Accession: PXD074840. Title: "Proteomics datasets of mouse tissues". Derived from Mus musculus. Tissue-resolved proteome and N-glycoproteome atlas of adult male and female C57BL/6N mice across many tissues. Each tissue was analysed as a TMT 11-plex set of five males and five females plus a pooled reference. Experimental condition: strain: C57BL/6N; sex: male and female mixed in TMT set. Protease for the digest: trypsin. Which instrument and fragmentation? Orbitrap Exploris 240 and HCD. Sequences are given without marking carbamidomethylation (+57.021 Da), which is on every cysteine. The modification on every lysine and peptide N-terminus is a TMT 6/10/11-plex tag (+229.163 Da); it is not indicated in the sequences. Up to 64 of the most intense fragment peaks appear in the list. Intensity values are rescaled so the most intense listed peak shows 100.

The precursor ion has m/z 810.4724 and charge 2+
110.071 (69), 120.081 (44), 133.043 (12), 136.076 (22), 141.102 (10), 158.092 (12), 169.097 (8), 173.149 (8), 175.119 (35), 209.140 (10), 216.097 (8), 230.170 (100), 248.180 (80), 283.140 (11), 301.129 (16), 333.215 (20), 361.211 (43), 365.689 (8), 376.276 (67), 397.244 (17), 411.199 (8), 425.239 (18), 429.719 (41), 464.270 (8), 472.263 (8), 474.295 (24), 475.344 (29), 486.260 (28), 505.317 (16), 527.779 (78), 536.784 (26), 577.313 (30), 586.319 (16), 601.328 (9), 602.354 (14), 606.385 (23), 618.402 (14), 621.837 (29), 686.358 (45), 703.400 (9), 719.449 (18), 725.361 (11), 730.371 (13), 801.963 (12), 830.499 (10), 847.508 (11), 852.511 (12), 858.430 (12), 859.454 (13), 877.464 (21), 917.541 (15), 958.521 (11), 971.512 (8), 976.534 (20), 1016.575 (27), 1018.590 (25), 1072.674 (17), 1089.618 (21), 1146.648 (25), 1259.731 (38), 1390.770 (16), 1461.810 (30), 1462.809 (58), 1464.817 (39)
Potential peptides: {"MLQTSSVLVSGLR": 0.99}
Mods: only the fixed ones
Chemical formula: C67[13C]4H127N18[15N]O21S
Intensity explained: 29%
Organism: Mus musculus
Order taken from the database: V9-L12
Assigned peaks: 158.09 (y1-NH3), 175.12 (y1), 230.17 (tag ion), 333.22 (a1), 361.21 (b1), 474.30 (b2), 602.35 (b3), 703.40 (b4), 801.96 (precursor-NH3++), 859.45 (b6-H2O), 877.46 (b6), 917.54 (y9), 958.52 (b7-H2O), 976.53 (b7), 1018.59 (y10), 1089.62 (b8), 1146.65 (y11), 1259.73 (y12)